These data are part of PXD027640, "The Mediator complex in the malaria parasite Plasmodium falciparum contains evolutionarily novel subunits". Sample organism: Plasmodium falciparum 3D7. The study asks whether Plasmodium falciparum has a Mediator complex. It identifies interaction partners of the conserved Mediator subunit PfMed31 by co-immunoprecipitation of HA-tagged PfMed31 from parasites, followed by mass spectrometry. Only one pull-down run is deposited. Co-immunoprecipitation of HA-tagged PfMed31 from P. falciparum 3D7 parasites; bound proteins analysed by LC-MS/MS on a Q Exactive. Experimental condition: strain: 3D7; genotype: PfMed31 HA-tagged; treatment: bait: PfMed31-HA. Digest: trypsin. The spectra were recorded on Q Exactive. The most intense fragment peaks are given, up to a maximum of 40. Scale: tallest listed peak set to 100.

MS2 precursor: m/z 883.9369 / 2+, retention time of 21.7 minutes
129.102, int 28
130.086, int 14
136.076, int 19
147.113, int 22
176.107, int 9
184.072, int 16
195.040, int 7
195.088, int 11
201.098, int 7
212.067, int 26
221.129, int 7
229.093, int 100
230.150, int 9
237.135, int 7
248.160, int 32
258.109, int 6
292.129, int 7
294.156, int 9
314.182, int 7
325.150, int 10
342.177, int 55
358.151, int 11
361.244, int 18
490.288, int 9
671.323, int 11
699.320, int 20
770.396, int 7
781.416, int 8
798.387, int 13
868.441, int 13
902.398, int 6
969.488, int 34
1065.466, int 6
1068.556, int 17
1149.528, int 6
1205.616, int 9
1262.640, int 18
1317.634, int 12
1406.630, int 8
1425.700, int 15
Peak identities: 147.113 y1+ +K, 248.160 y2+ +T, 361.244 y3+ +L, 490.288 y4+ +E, 781.416 y6+ +YQ, 868.441 y7+ +S, 969.488 y8+ +T, 1068.556 y9+ +V, 1205.616 y10+ +H, 1262.640 y11+ +G, 1425.700 y12+ +Y, 229.093 b2+ +NN, 342.177 b3+ +L, 699.320 b6+ +YGH, 798.387 b7+ +V, 1149.528 b10+ +TSY, 1406.630 b12+ +QE, 129.102 y1-H2O+, 130.086 y1-NH3+, 230.150 y2-H2O+, 212.067 b2-NH3+, 325.150 b3-NH3+, 201.098 a2+, 314.182 a3+, 671.323 a6+, 770.396 a7+, 195.088 internal GH, 237.135 internal HV, 258.109 internal QE, 292.129 internal YQ, 294.156 internal GHV, 358.151 internal YGH, 136.076 Imm-Y
Interpretation: NNLYGHVTSYQELTK
Confidence: 99%
Modified residues: none | Precursor error: -2.4 ppm | Explained intensity: 90% | Taxon: Plasmodium falciparum | Neutral mass: 1765.859 Da | Order not shown by the fragments: none